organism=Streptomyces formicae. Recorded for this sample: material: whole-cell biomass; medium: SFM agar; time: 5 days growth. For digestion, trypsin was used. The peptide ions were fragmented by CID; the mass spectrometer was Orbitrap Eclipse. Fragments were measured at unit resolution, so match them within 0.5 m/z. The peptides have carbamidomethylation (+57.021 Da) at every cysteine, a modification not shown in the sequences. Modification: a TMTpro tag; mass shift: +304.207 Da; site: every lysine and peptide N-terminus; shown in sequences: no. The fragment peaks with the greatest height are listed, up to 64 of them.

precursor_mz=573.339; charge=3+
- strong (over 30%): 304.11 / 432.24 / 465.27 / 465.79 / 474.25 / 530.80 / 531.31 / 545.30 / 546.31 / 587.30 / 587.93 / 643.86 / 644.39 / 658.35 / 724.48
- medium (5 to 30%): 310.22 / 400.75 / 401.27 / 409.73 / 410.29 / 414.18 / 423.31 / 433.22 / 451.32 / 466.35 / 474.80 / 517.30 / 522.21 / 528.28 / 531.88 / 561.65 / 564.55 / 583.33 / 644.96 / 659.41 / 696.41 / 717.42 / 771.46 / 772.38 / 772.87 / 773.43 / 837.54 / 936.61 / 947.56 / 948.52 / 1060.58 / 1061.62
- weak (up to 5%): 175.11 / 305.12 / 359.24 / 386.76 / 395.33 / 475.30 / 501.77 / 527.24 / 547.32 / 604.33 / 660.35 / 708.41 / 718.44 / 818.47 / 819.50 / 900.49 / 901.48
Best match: ALDLTELILQER
Match confidence: 99%
Elemental formula: C70[13C]7H133N17[15N]2O24
Share of listed intensity explained: 49%
Source protein: non-specific serine/threonine protein kinase (KY5_2389c, A0A291Q7F2)
Annotated peaks: 175.11 -> y1 | 304.11 -> y2 | 409.73 -> b5++ | 414.18 -> y3-H2O | 432.24 -> y3 | 433.22 -> y3 M+1 | 465.27 -> b6-H2O++ | 474.25 -> b6++ | 501.77 -> y8++ | 527.24 -> y4-H2O | 528.28 -> y4-NH3 | 531.31 -> b7++ | 545.30 -> y4 | 587.30 -> b8++ | 604.33 -> b3 | 644.39 -> b9++ | 658.35 -> y5 | 717.42 -> b4 | 718.44 -> b4 M+1 | 771.46 -> y6 | 772.38 -> b11++ | 818.47 -> b5 | 900.49 -> y7 | 947.56 -> b6 | 1060.58 -> b7